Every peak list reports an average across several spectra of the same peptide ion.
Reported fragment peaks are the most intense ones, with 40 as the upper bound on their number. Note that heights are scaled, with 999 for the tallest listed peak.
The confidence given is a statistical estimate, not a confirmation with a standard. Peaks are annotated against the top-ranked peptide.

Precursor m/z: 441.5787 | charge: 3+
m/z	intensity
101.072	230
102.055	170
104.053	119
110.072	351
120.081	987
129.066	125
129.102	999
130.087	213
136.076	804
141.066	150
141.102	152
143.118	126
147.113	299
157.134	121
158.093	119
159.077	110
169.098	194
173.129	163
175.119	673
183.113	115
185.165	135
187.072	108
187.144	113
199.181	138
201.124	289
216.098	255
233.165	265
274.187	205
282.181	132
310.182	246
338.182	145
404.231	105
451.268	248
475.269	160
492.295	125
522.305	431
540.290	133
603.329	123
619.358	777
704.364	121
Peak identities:
101.072	immonium Q
120.081	b2-H2O²⁺
136.076	immonium Y
141.102	internal-PA-CO
158.093	y1-NH3
169.098	internal-PA
175.119	y1
282.181	internal-PAL
310.182	y5²⁺
338.182	y2
404.231	b3
451.268	y3
475.269	b4
522.305	y4
603.329	b5
619.358	y5
704.364	b6
Proposed peptide: KQFAQTPALYR (prob. 99%)
Mods: none | Chemical formula: C61H95N17O16 | Explained intensity: 54% | Backbone bonds with an ion: 8 of 10 | Taxon: Escherichia coli | Order taken from the database: K1-F3

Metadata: The sample comes from Escherichia coli. The experiment used HCD for fragmentation.